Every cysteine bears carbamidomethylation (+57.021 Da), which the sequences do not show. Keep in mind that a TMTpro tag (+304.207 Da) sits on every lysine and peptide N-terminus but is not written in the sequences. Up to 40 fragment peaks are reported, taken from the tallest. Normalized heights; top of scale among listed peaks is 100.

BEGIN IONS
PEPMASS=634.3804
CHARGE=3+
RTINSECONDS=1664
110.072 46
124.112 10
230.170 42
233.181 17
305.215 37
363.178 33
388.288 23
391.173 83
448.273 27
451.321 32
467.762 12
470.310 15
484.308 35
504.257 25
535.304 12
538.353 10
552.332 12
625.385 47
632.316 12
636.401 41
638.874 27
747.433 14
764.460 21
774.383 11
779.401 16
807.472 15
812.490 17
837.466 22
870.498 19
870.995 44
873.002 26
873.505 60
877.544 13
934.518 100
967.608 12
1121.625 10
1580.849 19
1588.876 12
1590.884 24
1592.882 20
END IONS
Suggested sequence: E[Methyl]SKPPDSSK (prob. 90%)
Mods: methylation on E1
Formula: C65[13C]21H144N14[15N]6O26
Monoisotopic mass: 1900.1087 Da
Cleavages seen: 7 of 8
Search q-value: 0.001
Species: Bos taurus
Measured neutral mass: 1900.119 Da
Interpreted peaks: y_1+ at 451.321, y_2+ at 538.353, y_3+ at 625.385, y_5+ at 837.466, y_6+ at 934.518, y_6++ at 467.762, b_1+ at 448.273, b_2+ at 535.304, b_3+ at 967.608, b_3++ at 484.308, b_6++ at 638.874, cleaved tag at 305.215

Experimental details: Sample origin: Homo sapiens. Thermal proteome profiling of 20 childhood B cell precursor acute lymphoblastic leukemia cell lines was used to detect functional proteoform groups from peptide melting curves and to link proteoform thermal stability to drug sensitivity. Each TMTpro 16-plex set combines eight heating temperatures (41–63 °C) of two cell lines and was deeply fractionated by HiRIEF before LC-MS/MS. Cleavage enzyme: trypsin. MS2 spectra: HCD, acquired on Q Exactive HF.